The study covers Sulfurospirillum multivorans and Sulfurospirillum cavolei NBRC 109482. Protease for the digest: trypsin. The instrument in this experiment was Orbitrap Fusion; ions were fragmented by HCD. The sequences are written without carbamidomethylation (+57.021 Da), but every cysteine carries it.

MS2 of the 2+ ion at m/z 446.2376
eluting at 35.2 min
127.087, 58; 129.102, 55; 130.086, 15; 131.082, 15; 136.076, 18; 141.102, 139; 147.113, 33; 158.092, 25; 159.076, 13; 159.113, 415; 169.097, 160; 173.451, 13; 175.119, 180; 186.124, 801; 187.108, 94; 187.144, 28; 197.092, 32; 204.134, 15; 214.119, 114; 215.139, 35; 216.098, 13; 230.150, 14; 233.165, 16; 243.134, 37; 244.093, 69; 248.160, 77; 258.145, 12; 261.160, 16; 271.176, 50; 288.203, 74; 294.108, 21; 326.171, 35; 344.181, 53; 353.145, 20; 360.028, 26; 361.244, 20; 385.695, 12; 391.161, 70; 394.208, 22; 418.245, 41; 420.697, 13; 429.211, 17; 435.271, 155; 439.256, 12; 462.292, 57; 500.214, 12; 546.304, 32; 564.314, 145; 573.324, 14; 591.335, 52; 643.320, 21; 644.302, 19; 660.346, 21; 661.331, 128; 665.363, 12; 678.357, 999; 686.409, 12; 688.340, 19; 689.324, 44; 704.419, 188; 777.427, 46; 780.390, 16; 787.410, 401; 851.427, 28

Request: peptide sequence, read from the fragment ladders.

In neutral form, the 2+ precursor at m/z 446.2376 has a mass of 890.461 Da.

y ions: C-terminus first, starting mass water plus a proton (19.018):
y1 175.119: +156.101 = R
y2 288.203: +113.084 = L/I
y3 435.271: +147.068 = F
y4 564.314: +129.043 = E
y5 678.357: +114.043 = N
y6 777.427: +99.070 = V
What is left from the last y ion to MH+: 114.04 = N

Result: NVNEFLR, 890.461 Da (calculated). Caveat: nothing in these steps tells L from I.

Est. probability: 0.99
Peak assignments: {"y1-NH3": 158.09, "y1": 175.12, "a2": 186.12, "b2-NH3": 197.09, "b2": 214.12, "internal NE-CO": 216.10, "internal FL-CO": 233.17, "internal NE": 244.09, "internal FL": 261.16, "y2-NH3": 271.18, "y2": 288.20, "internal NEF": 391.16, "y3-NH3": 418.25, "y3": 435.27, "y4-H2O": 546.30, "y4": 564.31, "y5-H2O": 660.35, "y5-NH3": 661.33, "y5": 678.36, "y6": 777.43}
Probable co-eluting peptide: SVLETITK/2 at m/z 445.76, with y1 147.11, b2 187.11, y2 248.16, y3 361.24, y4 462.29, y5 591.34, y6 704.42